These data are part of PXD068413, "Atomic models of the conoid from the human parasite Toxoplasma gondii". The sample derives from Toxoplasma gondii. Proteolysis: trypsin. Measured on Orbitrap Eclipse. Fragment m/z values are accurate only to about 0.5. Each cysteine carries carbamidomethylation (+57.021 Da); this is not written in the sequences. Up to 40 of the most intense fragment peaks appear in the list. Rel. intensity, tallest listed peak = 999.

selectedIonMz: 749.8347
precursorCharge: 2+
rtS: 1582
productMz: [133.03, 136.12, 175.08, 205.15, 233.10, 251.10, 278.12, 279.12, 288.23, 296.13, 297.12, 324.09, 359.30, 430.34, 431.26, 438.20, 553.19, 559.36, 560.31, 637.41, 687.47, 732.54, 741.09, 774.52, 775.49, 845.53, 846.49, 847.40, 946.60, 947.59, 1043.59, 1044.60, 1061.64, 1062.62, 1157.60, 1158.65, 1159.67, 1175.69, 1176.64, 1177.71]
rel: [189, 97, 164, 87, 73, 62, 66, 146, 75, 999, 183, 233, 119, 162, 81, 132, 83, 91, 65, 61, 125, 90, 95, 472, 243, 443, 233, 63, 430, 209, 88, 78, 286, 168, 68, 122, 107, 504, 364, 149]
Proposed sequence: CYNDTASQEAALR (confident)
PTMs: only the fixed ones
Monoisotopic mass: 1497.6518 Da
Error: +2.0 ppm
Bonds covered: 11 of 12
Stretches of unproven order: C1-Y2
Matched peaks: 133.03 a(1); 136.12 imm. Y; 175.08 y(1); 288.23 y(2); 296.13 a(2); 324.09 b(2); 359.30 y(3); 430.34 y(4); 438.20 b(3); 553.19 b(4); 559.36 y(5); 637.41 b(5)-17; 687.47 y(6); 741.09 precursor-18^2+; 774.52 y(7); 775.49 y(7) M+1; 845.53 y(8); 846.49 y(8) M+1; 946.60 y(9); 947.59 y(9) M+1; 1043.59 y(10)-18; 1061.64 y(10); 1062.62 y(10) M+1; 1157.60 y(11)-18; 1158.65 y(11)-17; 1159.67 y(11)-17 M+1; 1175.69 y(11); 1176.64 y(11) M+1